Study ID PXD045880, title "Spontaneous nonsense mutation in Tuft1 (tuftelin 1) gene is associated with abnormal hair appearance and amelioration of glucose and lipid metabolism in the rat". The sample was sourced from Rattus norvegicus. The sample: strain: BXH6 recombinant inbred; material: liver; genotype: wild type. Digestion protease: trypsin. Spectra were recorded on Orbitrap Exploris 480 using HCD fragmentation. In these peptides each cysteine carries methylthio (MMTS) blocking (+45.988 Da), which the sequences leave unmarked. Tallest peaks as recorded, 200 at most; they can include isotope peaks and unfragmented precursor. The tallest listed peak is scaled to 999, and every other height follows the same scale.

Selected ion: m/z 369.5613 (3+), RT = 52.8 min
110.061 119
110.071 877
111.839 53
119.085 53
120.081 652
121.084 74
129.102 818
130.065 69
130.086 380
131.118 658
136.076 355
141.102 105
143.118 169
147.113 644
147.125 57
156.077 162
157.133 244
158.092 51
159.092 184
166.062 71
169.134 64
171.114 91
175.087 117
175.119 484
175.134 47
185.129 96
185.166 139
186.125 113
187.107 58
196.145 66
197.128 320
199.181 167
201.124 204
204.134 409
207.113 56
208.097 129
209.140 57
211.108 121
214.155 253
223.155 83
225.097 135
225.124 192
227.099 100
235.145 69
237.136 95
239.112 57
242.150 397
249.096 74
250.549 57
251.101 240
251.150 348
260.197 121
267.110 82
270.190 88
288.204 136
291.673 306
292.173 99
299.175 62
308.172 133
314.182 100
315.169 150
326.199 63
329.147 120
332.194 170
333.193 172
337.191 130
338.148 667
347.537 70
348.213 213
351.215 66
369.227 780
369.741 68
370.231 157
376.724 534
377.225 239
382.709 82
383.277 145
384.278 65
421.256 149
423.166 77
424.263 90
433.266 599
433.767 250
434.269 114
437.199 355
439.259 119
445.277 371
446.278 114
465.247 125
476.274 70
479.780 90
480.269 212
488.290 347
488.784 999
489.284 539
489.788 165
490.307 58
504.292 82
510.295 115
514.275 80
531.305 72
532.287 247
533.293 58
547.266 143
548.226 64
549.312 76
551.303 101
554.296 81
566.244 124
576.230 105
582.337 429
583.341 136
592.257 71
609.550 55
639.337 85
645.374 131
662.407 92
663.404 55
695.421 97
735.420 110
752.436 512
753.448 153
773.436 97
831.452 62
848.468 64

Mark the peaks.
147.113 y1, 204.134 y2, 332.194 y3, 445.277 y4, 582.337 y5, 291.673 y5^2+, 695.421 y6, 348.213 y6^2+, 752.436 y7, 376.724 y7^2+, 433.266 y8^2+, 242.150 b2, 129.102 y1-18, 130.086 y1-17, 186.125 y2-18, 187.107 y2-17, 314.182 y3-18, 315.169 y3-17, 735.420 y7-17, 488.784 y9-17^2+, 225.124 b2-17, 645.374 b6-17, 214.155 a2, 308.172 GLH internal, 421.256 LGLH internal, 110.071 Imm-H, 292.173 y5^2+ iso1, 377.225 y7^2+ iso1, 433.767 y8^2+ iso1, 434.269 y8^2+ iso2, 446.278 y4 iso1, 489.284 y9-17^2+ iso1, 489.788 y9-17^2+ iso2, 583.341 y5 iso1

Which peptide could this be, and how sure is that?
LQLGLHLQGK, near certain, 99%

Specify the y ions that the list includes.
y1, y2, y3, y4, y5, y6, y7 and y8.